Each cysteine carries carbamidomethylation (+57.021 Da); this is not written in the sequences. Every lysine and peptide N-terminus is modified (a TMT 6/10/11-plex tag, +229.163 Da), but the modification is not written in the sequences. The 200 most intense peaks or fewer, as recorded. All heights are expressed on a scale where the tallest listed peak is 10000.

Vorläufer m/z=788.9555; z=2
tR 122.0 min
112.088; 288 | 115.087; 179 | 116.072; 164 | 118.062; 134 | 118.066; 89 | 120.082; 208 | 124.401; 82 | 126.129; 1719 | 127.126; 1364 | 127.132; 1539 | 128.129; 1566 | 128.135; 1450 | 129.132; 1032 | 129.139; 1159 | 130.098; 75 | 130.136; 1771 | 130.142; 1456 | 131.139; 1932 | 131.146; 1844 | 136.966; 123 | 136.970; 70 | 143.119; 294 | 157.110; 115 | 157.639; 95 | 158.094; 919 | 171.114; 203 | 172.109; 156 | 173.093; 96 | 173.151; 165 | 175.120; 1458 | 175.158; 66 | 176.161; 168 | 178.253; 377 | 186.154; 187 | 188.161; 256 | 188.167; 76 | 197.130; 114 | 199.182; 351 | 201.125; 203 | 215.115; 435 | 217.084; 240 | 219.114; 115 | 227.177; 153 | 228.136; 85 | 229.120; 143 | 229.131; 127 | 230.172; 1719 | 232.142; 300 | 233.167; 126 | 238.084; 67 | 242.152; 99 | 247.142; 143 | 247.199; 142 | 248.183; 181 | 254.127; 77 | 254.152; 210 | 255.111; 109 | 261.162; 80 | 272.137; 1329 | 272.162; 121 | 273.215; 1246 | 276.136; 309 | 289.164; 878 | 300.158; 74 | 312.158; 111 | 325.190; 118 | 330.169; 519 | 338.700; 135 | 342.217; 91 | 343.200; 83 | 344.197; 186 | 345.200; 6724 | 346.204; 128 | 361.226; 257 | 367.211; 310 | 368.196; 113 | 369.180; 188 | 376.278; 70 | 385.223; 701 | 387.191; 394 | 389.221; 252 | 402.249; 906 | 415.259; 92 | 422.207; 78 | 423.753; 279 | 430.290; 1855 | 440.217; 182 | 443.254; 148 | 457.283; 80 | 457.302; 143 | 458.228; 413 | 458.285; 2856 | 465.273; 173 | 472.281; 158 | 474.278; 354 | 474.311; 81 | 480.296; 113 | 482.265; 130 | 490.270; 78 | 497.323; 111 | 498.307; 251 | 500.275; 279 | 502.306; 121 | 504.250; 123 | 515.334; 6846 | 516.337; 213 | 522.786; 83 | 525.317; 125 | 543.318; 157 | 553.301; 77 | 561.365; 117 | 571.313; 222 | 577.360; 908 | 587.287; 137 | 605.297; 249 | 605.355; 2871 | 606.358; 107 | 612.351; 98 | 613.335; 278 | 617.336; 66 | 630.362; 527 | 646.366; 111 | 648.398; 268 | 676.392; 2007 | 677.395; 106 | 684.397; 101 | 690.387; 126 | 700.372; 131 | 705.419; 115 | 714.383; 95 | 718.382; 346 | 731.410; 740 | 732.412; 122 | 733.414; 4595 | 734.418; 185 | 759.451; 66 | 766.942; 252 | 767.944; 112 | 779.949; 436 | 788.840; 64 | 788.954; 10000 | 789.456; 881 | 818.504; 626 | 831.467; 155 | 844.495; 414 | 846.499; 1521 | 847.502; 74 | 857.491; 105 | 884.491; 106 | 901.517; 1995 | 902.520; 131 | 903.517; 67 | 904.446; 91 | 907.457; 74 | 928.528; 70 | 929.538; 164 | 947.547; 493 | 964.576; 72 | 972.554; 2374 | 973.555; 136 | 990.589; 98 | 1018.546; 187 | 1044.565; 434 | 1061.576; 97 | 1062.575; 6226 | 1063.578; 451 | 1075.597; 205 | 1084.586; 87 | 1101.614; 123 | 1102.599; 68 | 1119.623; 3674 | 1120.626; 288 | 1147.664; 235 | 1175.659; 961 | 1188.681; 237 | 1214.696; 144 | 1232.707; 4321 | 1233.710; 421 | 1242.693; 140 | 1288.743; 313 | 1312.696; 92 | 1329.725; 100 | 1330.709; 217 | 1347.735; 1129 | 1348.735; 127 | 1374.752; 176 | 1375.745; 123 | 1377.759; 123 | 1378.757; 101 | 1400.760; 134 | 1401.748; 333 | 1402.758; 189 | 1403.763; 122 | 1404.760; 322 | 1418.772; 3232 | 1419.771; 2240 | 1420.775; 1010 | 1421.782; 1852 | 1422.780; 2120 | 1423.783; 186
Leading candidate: DIFAGITDIIGGR (99%)
Monoisotopic mass: 1575.8823 Da
Backbone bonds with an ion: 12 of 12
Protein match: UPF0145 protein Dhaf_3855 (Dhaf_3855, B8FS83)
Annotation:
y1	175.120
y2	232.142
y3	289.164
y4	402.249
y5	515.334
y6	630.362
y7	731.410
y8	844.495
y9	901.517
y10	972.554
y11	1119.623
y12	1232.707
b1	345.200
b2	458.285
b3	605.355
b4	676.392
b5	733.414
b6	846.499
b7	947.547
b8	1062.575
b9	1175.659
b10	1288.743
y1-H2O	157.110
y1-NH3	158.094
y2-NH3	215.115
y3-NH3	272.137
y4-NH3	385.223
y5-NH3	498.307
y6-H2O	612.351
y6-NH3	613.335
y7-NH3	714.383
y9-NH3	884.491
y11-H2O	1101.614
y11-NH3	1102.599
y12-H2O	1214.696
b7-H2O	929.538
b8-H2O	1044.565
a2	430.290
a3	577.360
a4	648.398
a5	705.419
a6	818.504
a9	1147.664
p-H2O 2+	779.949
p 2+	788.954
GI-CO internal	143.119
GI internal	171.114
II-CO internal	199.182
DI-CO internal	201.125
TD internal	217.084
FA internal	219.114
II internal	227.177
IGG internal	228.136
DI internal	229.120
IF-CO internal	233.167
AGI internal	242.152
GIT-H2O internal	254.152
IF internal	261.162
GIT internal	272.162
FAG internal	276.136
ITD-H2O internal	312.158
ITD internal	330.169
AGIT internal	343.200
GITD internal	387.191
IFAG internal	389.221
ITDI internal	443.254
Imm-R-NH3	112.088
Imm-F	120.082
whole tag	230.172
tag reporter	126.129
tag reporter	127.126
tag reporter	127.132
tag reporter	128.129
tag reporter	128.135
tag reporter	129.132
tag reporter	129.139
tag reporter	130.136
tag reporter	130.142
tag reporter	131.139
tag reporter	131.146
b1 isotope	346.204
y5 isotope	516.337
b3 isotope	606.358
b4 isotope	677.395
y7 isotope	732.412
b5 isotope	734.418
p 2+ isotope	789.456
b6 isotope	847.502
y9 isotope	902.520
y9 2nd isotope	903.517
y10 isotope	973.555
b8 isotope	1063.578
y11 isotope	1120.626
y12 isotope	1233.710

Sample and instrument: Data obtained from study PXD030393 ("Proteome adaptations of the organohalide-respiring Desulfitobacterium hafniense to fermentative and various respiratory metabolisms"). Sample organism: Desulfitobacterium hafniense DCB-2. Conditions of this sample: strain: DCB-2; material: cells; extract: OFF-Gel peptide fraction; fraction: 01. The proteins had been digested by trypsin. Measured on Orbitrap Fusion Lumos (HCD).